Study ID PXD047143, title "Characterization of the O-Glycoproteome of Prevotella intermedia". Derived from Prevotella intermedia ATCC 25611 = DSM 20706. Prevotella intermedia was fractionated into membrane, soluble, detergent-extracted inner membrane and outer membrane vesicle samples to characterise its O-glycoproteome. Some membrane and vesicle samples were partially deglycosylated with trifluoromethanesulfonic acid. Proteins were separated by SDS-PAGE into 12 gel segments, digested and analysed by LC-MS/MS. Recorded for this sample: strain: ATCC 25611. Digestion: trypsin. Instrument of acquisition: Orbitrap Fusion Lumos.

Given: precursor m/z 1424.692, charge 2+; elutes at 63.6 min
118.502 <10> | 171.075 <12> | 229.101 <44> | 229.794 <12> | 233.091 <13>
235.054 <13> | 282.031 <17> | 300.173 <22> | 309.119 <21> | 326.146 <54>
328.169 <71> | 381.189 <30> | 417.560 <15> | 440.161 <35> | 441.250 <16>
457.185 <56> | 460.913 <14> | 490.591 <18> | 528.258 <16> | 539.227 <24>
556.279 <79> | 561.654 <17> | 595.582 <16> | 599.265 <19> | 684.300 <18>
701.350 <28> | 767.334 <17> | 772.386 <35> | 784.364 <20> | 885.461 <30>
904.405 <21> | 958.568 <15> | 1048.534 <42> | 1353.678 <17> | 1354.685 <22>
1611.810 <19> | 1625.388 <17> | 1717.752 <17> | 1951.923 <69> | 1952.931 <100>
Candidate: NNPMVIDIPDESGIAAYYLAYDYLK (prob. 0.90)
Mods: none
Formula: C131H194N28O41S
Monoisotopic mass: 2847.3677 Da
Share of listed intensity explained: 67%
Cleavages seen: 9 of 24
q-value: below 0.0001
Residues whose order the peaks leave open: N1-P3, V5-D7, P9-I14, A15-Y17, Y21-K25
Fragment assignments: 1952.931: y17 isotope; 556.279: int. PMVID; 328.169: int. PMV; 1951.923: y17; 457.185: b4; 326.146: b3; 1048.534: y8; 772.386: y6; 440.161: b4-NH3; 885.461: y7; 701.350: y5; 539.227: b5-NH3; 1354.685: y11 isotope; 309.119: b3-NH3; 784.364: b7; 599.265: int. PDESGI; 767.334: b7-NH3; 1353.678: y11; 441.250: int. PMVI